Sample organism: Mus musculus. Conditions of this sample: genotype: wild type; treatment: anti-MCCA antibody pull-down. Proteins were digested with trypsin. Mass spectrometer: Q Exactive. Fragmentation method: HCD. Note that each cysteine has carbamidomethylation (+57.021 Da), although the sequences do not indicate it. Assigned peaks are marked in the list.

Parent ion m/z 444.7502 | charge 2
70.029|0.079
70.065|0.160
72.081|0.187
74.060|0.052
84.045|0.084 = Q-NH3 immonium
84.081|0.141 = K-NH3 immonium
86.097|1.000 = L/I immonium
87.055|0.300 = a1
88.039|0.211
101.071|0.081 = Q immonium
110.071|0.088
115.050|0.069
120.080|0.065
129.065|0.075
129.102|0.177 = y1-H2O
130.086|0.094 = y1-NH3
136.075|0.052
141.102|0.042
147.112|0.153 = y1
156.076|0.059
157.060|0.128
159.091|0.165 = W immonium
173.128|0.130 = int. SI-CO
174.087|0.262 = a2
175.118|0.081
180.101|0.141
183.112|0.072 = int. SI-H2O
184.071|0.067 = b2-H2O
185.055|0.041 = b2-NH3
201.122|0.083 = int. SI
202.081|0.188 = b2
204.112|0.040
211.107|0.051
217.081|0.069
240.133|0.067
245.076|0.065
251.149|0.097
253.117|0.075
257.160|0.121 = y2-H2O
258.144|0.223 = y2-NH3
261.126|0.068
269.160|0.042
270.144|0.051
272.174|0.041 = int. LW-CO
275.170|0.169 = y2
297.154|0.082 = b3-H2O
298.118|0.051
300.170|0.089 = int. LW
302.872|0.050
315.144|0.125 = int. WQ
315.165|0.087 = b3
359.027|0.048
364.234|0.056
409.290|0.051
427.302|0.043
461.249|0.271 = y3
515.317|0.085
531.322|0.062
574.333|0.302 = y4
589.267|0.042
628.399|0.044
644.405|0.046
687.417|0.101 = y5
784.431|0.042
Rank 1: NSILWQK
Reliability: 0.99
Other contenders: none close
Modifications: none
Chemical formula: C41H65N11O11
Monoisotopic mass: 887.4865 Da
Matched intensity: 63%
Bond coverage: 5 of 6
From protein: Titin (Ttn, A2ASS6)
Organism: Mus musculus
Order not fixed by the main ion series: N1-S2